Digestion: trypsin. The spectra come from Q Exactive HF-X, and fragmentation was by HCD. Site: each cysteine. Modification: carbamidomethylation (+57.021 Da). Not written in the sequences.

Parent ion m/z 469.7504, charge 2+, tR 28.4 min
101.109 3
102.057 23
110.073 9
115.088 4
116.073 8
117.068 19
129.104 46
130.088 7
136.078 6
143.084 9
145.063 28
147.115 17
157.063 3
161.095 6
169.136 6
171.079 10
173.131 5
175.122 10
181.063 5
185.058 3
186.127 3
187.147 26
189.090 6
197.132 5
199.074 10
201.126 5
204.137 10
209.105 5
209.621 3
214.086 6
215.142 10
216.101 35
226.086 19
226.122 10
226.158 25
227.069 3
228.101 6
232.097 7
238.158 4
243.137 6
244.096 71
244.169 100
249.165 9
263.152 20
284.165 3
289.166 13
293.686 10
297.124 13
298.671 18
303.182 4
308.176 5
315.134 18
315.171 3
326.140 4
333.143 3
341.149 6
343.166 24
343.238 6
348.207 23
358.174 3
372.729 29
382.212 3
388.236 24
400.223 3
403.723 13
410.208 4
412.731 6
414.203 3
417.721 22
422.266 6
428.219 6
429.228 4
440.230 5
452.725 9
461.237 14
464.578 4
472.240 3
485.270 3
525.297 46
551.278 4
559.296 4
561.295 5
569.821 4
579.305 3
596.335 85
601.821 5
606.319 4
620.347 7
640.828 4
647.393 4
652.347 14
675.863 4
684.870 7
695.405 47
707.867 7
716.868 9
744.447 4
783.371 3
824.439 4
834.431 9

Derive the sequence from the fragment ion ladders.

Converting the precursor at m/z 469.7504 (2+) to neutral mass gives 937.486 Da.

y series, read from the C-terminus, beginning at water plus a proton (19.018):
y1 175.122: +156.104 = R
y2 289.166: +114.044 = N
y3 388.236: +99.070 = V
y4 525.297: +137.061 = H
y5 596.335: +71.038 = A
y6 695.405: +99.070 = V
Beyond the last y ion, up to the whole peptide (MH+): 243.09 = perhaps D + Q, or E + N, or G + W (order unknown)

Starting from a proton (1.007), the b series reads from the N-terminus:
b2 244.096: +243.089 = perhaps D + Q, or E + N, or G + W (order unknown)
b3 343.166: +99.070 = V
b4 414.203: +71.037 = A

Reading, N- to C-terminus: [243.089]VAHVNR (unresolved stretches are given as masses).

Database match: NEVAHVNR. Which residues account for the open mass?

The gap of 243.089 is NE, calculated 243.086.
The peptide's calculated mass is 937.473 Da.

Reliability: 0.99
Annotated peaks: [(102.057, "Imm-E"), (110.073, "Imm-H"), (175.122, "y1"), (216.101, "a2"), (226.086, "b2-H2O"), (227.069, "b2-NH3"), (244.096, "b2"), (263.152, "y4++"), (289.166, "y2"), (298.671, "y5++"), (308.176, "internal-VAH"), (315.171, "a3"), (326.140, "b3-NH3"), (343.166, "b3"), (348.207, "y6++"), (388.236, "y3"), (403.723, "y7-H2O++"), (412.731, "y7++"), (414.203, "b4"), (461.237, "prec-NH3++"), (525.297, "y4"), (579.305, "y5-NH3"), (596.335, "y5"), (695.405, "y6")]